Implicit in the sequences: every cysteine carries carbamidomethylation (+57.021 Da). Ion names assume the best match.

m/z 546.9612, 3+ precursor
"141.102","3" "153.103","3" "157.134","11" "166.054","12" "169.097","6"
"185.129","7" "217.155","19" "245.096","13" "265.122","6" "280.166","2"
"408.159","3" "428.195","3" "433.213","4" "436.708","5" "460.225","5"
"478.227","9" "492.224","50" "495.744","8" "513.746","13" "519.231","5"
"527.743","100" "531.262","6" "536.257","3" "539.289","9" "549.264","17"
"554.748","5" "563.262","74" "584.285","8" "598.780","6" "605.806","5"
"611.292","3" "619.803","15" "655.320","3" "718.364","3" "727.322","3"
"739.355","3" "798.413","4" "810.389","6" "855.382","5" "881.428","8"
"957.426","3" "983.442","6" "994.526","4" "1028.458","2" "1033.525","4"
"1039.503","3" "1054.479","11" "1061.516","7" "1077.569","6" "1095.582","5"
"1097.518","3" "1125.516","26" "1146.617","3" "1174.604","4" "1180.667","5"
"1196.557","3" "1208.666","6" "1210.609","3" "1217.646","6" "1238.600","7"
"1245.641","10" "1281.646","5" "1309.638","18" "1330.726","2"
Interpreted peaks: 157.13 a2, 185.13 b2, 217.16 y2, 584.29 b10^2+, 611.29 b11-NH3^2+, 619.80 b11^2+, 655.32 b12^2+, 1039.50 b9, 1174.60 b11-CH4SO, 1210.61 a11, 1238.60 b11, 1245.64 b12-CH4SO, 1281.65 a12, 1309.64 b12
Best hit: LAPM[Oxidation]YYRGAQAAIVV
How sure: fairly confident, 90%
Elemental formula: C75H119N19O20S
Calculated mass: 1637.8599 Da
Bonds covered: 6 of 14
Neutral mass: 1637.862 Da
Order not fixed by the main ion series: L1-A2, P3-A9

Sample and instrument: Data were acquired on peptides that had not been treated with a protease. For these measurements the instrument was Q Exactive.